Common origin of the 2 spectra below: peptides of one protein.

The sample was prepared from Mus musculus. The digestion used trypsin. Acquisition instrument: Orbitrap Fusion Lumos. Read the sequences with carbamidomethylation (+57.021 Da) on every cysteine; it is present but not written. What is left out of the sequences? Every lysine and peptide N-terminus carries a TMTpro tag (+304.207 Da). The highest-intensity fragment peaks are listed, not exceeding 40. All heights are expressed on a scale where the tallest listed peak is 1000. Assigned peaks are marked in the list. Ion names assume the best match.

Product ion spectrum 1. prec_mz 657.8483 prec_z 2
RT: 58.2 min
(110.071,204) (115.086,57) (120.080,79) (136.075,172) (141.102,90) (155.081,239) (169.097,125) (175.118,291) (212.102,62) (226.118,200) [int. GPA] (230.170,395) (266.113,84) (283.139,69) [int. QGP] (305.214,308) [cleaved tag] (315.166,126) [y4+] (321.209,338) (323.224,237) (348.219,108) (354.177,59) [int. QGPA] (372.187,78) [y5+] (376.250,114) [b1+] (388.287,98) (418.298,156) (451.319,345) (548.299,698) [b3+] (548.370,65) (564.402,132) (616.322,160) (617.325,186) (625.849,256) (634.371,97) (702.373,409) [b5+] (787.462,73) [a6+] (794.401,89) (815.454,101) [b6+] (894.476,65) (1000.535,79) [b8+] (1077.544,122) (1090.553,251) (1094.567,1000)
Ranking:
* AGDPGLQGPAGA, probability 90%

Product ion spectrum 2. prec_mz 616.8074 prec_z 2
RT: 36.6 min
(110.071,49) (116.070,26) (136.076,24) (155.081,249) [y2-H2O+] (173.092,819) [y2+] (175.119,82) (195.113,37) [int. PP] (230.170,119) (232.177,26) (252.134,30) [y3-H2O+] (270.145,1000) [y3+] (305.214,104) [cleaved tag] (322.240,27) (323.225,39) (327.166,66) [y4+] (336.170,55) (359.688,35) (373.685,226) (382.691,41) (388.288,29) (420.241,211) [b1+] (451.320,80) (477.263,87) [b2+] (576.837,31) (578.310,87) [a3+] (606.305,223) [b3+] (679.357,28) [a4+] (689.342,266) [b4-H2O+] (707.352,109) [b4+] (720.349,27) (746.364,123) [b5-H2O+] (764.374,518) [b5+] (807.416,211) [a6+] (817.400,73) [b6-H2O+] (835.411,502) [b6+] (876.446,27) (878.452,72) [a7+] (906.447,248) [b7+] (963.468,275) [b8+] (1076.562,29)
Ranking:
* DGETGAAGPPG, probability 99%

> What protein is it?
Collagen alpha-1(II) chain (Col2a1, P28481).

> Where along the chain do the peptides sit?
DGETGAAGPPG (635-645), AGDPGLQGPAGA (941-952).

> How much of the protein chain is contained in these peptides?
In residues: 23 of 1487, or 2%.